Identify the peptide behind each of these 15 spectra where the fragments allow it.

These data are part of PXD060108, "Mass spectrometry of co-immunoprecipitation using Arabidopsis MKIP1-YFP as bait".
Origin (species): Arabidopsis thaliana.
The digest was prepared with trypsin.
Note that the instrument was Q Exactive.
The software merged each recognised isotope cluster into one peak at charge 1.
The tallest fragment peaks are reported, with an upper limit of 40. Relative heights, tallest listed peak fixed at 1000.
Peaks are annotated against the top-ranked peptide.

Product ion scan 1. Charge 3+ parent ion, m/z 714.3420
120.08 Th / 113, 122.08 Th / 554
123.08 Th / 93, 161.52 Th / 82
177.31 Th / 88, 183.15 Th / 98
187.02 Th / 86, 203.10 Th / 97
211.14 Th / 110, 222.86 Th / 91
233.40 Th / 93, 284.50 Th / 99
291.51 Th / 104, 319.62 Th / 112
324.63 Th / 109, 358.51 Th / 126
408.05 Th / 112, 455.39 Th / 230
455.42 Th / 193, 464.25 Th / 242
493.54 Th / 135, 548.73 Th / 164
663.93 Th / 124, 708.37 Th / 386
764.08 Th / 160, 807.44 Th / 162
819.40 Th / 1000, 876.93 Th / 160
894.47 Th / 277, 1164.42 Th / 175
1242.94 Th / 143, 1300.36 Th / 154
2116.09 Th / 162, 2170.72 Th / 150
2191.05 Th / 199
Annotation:
m/z 464.25: y4
m/z 708.37: y6
m/z 807.44: y7
m/z 894.47: y8
m/z 203.10: a2
m/z 120.08: imm(F)
Candidates:
- TEEEEFNTGPLSVLMMSVK - 60%

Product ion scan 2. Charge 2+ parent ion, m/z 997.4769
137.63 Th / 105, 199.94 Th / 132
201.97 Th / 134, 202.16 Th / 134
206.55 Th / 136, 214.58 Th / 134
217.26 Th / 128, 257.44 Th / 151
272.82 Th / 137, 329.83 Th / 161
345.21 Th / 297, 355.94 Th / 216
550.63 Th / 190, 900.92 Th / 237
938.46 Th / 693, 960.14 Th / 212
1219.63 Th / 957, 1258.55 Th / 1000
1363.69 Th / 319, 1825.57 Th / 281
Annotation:
m/z 345.21: y3
m/z 938.46: y8
m/z 1219.63: y11
m/z 1363.69: y13
Candidates:
- DDESLAGSPALPSYM(ox)VPTK - 60%

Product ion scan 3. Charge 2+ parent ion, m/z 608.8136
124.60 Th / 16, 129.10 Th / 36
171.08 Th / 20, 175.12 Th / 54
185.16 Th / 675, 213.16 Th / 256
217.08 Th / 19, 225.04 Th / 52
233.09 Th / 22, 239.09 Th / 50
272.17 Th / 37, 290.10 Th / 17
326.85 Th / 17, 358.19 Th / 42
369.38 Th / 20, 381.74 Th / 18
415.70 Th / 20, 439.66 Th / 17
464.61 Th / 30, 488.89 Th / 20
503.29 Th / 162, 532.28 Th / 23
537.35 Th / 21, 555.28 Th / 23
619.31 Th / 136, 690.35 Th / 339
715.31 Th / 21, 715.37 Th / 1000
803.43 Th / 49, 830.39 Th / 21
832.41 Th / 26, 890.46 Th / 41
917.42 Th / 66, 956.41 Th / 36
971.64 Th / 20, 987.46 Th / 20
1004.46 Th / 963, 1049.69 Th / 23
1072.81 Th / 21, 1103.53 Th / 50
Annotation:
m/z 175.12: y1
m/z 503.29: y4
m/z 715.37: y6
m/z 358.19: y6 2+
m/z 830.39: y7
m/z 415.70: y7 2+
m/z 917.42: y8
m/z 1004.46: y9
m/z 1103.53: y10
m/z 213.16: b2
m/z 185.16: a2
m/z 290.10: SSD internal
Candidates:
- LVSSDPDLSQR - 50%
- LVSSDPDISQR - 50%
The I/L forms fit the peaks equally well.

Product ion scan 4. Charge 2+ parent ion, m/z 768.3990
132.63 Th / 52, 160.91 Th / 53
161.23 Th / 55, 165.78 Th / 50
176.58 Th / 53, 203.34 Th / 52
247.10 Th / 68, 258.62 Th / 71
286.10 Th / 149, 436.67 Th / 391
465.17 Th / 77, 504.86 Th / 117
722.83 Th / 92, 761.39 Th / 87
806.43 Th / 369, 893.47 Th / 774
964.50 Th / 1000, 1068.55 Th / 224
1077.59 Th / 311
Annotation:
m/z 806.43: y8
m/z 893.47: y9
m/z 964.50: y10
m/z 1077.59: y11
Candidates:
- ELSELASGLSSSTVR - 90%
PTMs: none; Molecular formula: C63H110N18O26; Share of listed intensity explained: 61%

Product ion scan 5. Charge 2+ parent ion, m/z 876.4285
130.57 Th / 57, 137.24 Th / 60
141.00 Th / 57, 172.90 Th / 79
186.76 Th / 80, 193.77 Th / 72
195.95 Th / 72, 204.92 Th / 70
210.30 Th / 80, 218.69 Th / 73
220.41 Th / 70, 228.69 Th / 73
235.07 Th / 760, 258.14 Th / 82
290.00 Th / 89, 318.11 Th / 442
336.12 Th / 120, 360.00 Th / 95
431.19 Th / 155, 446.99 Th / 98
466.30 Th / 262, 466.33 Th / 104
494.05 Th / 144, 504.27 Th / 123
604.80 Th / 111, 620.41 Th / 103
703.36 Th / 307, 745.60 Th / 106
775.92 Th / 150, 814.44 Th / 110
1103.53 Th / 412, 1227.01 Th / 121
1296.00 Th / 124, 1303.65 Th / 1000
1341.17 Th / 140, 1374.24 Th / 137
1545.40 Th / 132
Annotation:
m/z 504.27: y4
m/z 703.36: y6
m/z 1103.53: y10
m/z 1303.65: y12
m/z 235.07: b2
m/z 336.12: b3
m/z 258.14: y2-H2O
m/z 318.11: b3-H2O
m/z 431.19: b4-H2O
Candidates:
- M(ox)STISLNNTAAQVEEK - 90%
PTMs: oxidation on M1; Molecular formula: C71H122N20O29S; Share of listed intensity explained: 54%

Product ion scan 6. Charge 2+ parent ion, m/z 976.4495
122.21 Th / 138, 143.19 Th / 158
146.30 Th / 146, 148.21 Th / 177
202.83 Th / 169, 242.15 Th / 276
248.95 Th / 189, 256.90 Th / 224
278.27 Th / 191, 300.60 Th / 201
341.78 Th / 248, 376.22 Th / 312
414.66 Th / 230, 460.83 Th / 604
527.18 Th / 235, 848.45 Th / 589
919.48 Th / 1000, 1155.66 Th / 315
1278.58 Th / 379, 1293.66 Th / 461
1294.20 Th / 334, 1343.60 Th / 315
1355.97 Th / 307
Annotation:
m/z 376.22: y4
m/z 848.45: y8
m/z 919.48: y9
m/z 1278.58: y12
m/z 242.15: b2
Candidates:
- IQADM(ox)VDDEAPFEVSAAK - 90%
PTMs: oxidation on M5; Molecular formula: C83H130N20O32S; Share of listed intensity explained: 36%

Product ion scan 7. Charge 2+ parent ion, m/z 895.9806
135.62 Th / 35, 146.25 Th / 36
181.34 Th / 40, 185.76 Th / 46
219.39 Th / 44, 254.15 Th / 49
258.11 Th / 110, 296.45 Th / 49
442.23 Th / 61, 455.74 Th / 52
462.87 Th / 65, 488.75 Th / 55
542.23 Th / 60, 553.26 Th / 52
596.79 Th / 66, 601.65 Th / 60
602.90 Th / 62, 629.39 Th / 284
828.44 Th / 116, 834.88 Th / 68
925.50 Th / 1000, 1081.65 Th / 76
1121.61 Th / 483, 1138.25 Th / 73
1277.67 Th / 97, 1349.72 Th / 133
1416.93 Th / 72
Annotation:
m/z 828.44: y8
m/z 925.50: y9
m/z 1121.61: y11
m/z 1349.72: y13
m/z 442.23: b4
m/z 258.11: QE internal
Candidates:
- LAQEVEPVPPPSLSAEK - 90%
PTMs: none; Molecular formula: C80H131N19O27; Share of listed intensity explained: 57%

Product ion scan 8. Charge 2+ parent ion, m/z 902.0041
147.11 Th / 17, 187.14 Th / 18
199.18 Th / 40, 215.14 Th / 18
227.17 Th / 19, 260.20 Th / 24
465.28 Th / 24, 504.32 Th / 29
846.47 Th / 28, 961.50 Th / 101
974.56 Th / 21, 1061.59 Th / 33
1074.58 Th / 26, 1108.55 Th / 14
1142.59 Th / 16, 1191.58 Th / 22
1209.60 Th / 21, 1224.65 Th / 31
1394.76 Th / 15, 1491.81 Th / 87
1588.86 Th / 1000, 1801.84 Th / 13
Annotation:
m/z 974.56: y10
m/z 1061.59: y11
m/z 1224.65: y12
m/z 1394.76: y14
m/z 1491.81: y15
m/z 1588.86: y16
m/z 215.14: b2
m/z 187.14: a2
Candidates:
- TLPPGLYSGTSSLALVAR - 90%
PTMs: none; Molecular formula: C81H135N21O25; Share of listed intensity explained: 76%

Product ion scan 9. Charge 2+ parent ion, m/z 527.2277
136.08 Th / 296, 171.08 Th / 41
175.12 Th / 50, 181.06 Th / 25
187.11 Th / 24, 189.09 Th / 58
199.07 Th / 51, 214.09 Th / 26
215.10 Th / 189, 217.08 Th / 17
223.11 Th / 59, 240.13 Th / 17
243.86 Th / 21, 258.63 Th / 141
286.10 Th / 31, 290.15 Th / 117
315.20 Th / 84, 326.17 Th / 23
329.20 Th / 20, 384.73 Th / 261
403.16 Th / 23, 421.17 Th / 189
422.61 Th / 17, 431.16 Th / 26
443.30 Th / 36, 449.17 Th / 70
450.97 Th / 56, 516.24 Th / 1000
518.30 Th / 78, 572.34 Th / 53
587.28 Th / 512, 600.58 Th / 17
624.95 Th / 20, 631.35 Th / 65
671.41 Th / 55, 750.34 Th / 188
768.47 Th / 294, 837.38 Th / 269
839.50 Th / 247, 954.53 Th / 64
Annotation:
m/z 175.12: y1
m/z 290.15: y2
m/z 516.24: y4
m/z 258.63: y4 2+
m/z 587.28: y5
m/z 750.34: y6
m/z 837.38: y7
m/z 217.08: b2
m/z 199.07: b2-H2O
m/z 286.10: b3-H2O
m/z 449.17: b4-H2O
m/z 189.09: a2
m/z 136.08: imm(Y)
Candidates:
- ESSYAPEDR - 99%
PTMs: none; Molecular formula: C43H64N12O19; Share of listed intensity explained: 58%

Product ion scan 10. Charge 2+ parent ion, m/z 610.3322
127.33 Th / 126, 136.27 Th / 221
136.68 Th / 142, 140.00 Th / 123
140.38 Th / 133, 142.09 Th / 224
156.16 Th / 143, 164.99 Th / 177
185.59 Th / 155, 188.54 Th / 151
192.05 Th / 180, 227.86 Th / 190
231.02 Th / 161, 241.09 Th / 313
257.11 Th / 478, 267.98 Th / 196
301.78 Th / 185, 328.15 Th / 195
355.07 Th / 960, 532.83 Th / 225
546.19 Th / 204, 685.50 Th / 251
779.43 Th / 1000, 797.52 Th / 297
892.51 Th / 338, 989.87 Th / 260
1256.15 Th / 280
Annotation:
m/z 779.43: y7
m/z 892.51: y8
m/z 142.09: b1
m/z 257.11: b2
m/z 328.15: b3
Candidates:
- (ac)-VDAITEFVVGK - 90%
PTMs: acetylation on the N-terminus; Molecular formula: C56H90N12O18; Share of listed intensity explained: 31%

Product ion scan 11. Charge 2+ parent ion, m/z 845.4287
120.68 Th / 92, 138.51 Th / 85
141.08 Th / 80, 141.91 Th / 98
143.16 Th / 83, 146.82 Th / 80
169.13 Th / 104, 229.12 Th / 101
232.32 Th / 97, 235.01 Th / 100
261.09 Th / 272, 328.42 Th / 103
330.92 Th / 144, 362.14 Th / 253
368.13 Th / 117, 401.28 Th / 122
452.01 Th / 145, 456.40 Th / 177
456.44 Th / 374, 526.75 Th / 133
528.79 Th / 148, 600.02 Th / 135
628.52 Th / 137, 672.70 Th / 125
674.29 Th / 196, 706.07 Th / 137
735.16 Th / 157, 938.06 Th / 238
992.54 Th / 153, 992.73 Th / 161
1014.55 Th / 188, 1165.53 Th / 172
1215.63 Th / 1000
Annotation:
m/z 401.28: y3
m/z 1014.55: y9
m/z 1215.63: y11
m/z 261.09: b2
m/z 362.14: b3
Candidates:
- METLSNGNAIEELLR - 60%
- METLSNGNALEELLR - 30%
The I/L forms fit the peaks equally well.

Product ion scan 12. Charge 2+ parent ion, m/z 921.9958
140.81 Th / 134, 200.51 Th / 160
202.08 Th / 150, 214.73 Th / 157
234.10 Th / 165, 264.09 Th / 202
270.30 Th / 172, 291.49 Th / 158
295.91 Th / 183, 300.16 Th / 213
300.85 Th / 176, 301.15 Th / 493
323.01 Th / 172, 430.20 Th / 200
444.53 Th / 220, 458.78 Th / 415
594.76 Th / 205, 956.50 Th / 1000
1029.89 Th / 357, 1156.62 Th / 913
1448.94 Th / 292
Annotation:
m/z 956.50: y8
m/z 1156.62: y10
m/z 202.08: b2
m/z 301.15: b3
Candidates:
- NSVVTSVTVPEEDIVVR - 90%
PTMs: none; Molecular formula: C79H135N21O29; Share of listed intensity explained: 42%

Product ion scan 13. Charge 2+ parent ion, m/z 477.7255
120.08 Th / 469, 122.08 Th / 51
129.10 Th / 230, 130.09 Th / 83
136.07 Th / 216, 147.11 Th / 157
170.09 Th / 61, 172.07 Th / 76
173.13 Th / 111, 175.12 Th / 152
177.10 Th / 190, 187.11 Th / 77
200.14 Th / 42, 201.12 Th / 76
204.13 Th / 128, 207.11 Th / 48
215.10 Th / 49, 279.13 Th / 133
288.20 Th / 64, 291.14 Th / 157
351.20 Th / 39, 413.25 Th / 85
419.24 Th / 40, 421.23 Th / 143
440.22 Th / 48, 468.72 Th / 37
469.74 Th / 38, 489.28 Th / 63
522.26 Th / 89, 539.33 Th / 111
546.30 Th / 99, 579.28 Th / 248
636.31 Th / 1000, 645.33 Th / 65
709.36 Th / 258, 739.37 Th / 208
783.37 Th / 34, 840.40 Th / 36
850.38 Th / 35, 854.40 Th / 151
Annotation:
m/z 147.11: y1
m/z 204.13: y2
m/z 351.20: y3
m/z 522.26: y6
m/z 579.28: y7
m/z 636.31: y8
m/z 783.37: y9
m/z 840.40: y10
m/z 172.07: b3
m/z 129.10: y1-H2O
m/z 130.09: y1-NH3
m/z 187.11: y2-NH3
m/z 468.72: precursor-H2O 2+
m/z 120.08: imm(F)
Candidates:
- GGGFGGGGGFGK - 99%
PTMs: none; Molecular formula: C42H59N13O13; Share of listed intensity explained: 50%; Protein's organism: Arabidopsis thaliana

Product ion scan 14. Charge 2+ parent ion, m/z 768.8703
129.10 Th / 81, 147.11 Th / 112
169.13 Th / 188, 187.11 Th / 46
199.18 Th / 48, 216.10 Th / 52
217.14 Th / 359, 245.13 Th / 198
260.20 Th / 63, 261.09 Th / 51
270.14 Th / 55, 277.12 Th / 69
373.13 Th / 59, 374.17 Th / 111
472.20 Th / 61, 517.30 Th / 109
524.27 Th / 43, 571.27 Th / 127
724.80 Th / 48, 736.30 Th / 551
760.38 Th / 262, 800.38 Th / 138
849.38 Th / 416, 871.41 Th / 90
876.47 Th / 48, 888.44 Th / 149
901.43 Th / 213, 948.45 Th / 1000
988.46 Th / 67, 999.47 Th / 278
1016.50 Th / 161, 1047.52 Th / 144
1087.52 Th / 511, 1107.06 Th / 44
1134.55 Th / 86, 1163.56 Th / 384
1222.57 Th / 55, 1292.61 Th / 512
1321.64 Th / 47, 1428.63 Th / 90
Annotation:
m/z 147.11: y1
m/z 260.20: y2
m/z 517.30: y4
m/z 760.38: y6
m/z 888.44: y7
m/z 1016.50: y8
m/z 1163.56: y9
m/z 1292.61: y10
m/z 245.13: b2
m/z 374.17: b3
m/z 129.10: y1-H2O
m/z 871.41: y7-NH3
m/z 999.47: y8-NH3
m/z 217.14: a2
m/z 373.13: NEE internal
Candidates:
- LMEFQQNEEQLK - 99%
PTMs: none; Molecular formula: C66H105N17O23S; Share of listed intensity explained: 41%

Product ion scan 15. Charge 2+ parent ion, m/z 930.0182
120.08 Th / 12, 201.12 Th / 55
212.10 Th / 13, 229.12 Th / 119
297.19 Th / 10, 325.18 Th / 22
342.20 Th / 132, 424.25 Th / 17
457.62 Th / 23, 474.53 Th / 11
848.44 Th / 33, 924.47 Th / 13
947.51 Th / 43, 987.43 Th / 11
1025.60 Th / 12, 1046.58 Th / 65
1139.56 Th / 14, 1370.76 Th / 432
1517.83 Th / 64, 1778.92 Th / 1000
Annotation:
m/z 848.44: y8
m/z 947.51: y9
m/z 1046.58: y10
m/z 1370.76: y14
m/z 1517.83: y15
m/z 229.12: b2
m/z 342.20: b3
m/z 201.12: a2
m/z 212.10: PGG internal
m/z 325.18: PGGI internal
m/z 424.25: PGGIV internal
m/z 120.08: imm(F)
Candidates:
- DLIFPGGIVVNNVSSSIK - 90%
PTMs: none; Molecular formula: C84H139N21O26; Share of listed intensity explained: 48%